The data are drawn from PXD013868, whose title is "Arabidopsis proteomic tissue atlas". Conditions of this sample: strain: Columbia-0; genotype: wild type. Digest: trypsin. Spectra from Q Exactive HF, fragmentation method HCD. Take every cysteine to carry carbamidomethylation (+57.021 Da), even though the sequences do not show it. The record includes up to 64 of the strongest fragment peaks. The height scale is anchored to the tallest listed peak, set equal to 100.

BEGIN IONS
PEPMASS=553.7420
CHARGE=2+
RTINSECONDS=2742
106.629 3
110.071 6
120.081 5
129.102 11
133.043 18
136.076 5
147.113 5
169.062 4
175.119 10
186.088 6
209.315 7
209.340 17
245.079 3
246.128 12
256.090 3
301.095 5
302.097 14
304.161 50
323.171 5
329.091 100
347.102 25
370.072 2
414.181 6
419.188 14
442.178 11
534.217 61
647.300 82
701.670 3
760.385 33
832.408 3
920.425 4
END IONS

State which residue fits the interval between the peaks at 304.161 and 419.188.
The observed gap, 115.027, agrees with the residue mass of aspartate (D), 115.027.

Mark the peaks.
m/z 133.04: Imm-C(cam)
m/z 169.06: b(2)-H2O
m/z 175.12: y(1)
m/z 245.08: int(DE)
m/z 304.16: y(2)
m/z 329.09: b(3)-H2O
m/z 347.10: b(3)
m/z 419.19: y(3)
m/z 442.18: b(4)-H2O
m/z 534.22: y(4)
m/z 647.30: y(5)
m/z 760.39: y(6)

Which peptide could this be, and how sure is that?
EGCLLDDER
Posterior probability: 99%